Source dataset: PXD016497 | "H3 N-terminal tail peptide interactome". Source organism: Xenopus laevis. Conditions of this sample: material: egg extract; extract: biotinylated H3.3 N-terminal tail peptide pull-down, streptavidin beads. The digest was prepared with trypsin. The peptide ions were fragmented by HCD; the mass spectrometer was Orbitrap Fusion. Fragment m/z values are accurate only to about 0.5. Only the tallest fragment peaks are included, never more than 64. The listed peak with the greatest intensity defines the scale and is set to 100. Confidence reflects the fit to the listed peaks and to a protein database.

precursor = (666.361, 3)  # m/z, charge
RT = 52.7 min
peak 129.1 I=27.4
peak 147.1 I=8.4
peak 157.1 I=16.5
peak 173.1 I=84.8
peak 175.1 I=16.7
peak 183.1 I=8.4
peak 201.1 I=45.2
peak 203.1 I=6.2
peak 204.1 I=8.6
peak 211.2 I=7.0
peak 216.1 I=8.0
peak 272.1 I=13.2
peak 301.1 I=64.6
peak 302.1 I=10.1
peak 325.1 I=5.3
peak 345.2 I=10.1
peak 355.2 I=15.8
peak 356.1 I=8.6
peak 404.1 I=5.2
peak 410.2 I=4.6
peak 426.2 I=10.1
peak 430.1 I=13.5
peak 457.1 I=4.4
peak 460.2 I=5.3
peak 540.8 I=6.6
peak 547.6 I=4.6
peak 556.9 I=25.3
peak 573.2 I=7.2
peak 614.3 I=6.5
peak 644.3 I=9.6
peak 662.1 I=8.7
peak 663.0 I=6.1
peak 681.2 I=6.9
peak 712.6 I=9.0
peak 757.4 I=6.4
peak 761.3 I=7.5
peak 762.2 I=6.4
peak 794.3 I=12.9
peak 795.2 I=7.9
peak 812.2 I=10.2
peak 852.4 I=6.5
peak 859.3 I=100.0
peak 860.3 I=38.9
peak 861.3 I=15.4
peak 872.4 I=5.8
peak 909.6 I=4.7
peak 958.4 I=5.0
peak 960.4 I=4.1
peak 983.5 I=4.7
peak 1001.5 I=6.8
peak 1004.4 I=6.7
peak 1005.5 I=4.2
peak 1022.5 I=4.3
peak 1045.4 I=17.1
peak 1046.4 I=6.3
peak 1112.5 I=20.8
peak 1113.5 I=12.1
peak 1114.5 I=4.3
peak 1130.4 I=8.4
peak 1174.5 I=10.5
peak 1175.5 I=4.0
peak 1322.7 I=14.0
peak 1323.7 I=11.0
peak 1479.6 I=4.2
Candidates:
- SLASSQTPIPYHTISIPGK [99%]
Modified residues: none; Formula: C90H145N23O28; Backbone bonds with an ion: 10 of 18; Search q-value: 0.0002; Neutral mass: 1996.061 Da
Interpreted peaks: 147.1: y1+, 204.1: y2+, 301.1: y3+, 614.3: y6+, 852.4: y8+, 1112.5: y10+, 556.9: y10++, 1322.7: y12+, 662.1: y12++, 712.6: y13++, 201.1: b2+, 272.1: b3+, 573.2: b11++, 129.1: y1-H2O+, 183.1: b2-H2O+, 173.1: a2+, 1113.5: y10+ M+1, 1323.7: y12+ M+1